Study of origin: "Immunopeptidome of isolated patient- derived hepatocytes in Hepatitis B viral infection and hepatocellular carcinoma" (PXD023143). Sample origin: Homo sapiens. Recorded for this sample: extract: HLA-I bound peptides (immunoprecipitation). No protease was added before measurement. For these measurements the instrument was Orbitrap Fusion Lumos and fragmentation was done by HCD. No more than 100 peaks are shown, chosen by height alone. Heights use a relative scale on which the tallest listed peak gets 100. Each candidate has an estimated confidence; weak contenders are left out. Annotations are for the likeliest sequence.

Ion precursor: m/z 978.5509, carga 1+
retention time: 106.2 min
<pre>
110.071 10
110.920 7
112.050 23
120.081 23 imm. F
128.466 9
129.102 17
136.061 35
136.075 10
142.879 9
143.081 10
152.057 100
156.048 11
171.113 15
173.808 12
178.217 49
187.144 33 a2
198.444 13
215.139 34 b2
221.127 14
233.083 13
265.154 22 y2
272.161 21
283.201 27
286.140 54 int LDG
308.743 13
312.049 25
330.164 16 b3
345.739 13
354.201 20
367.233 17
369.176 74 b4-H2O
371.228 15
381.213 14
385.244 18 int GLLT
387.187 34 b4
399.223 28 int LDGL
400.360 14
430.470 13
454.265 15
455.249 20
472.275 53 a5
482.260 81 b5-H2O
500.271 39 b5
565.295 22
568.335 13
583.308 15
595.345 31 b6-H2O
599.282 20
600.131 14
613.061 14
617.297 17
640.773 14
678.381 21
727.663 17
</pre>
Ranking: {"TLDGLLTFV": 0.99}
Molecular formula: C46H75N9O14
Monoisotopic mass: 977.5433 Da
Intensity explained: 42%
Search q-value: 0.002
Protein: Leukocyte immunoglobulin-like receptor subfamily B member 5 (LILRB5, O75023)
Species: Homo sapiens
Measured neutral mass: 977.544 Da
Residues the ladder does not order: T1-L2, L6-T7, F8-V9